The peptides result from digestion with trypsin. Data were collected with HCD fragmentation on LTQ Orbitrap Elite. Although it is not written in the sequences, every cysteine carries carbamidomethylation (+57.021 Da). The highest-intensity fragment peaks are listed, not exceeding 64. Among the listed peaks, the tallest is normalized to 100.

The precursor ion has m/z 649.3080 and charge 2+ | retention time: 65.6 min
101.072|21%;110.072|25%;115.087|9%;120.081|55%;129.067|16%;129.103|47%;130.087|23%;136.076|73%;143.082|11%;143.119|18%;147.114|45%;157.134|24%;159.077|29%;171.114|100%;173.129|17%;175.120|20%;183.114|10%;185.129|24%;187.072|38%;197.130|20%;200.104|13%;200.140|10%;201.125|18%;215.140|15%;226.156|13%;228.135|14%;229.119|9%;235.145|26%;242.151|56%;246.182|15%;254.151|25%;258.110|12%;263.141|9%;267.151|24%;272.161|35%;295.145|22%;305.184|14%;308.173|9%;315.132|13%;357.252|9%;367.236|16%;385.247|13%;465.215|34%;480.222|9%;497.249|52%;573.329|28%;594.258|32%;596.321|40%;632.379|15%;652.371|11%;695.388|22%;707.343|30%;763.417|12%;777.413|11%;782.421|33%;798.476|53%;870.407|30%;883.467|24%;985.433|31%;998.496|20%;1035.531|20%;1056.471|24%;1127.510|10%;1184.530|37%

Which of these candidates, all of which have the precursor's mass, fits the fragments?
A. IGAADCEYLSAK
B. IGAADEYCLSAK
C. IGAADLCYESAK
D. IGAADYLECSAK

D. Count of matched b and y ions: 9 for A, 9 for B, 9 for C and 12 for D.

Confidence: very likely
Assignments:
171.114 b2
136.076 Imm-Y
242.151 b3
129.103 y1-H2O
147.114 y1
1184.530 y11
465.215 y4
594.258 y5
985.433 y8
707.343 y6
870.407 y7
1056.471 y9
130.087 y1-NH3
201.125 y2-NH3
143.119 a2
305.184 y3
315.132 int GAAD
200.104 int GAA
258.110 int AAD
200.140 y2-H2O
1127.510 y10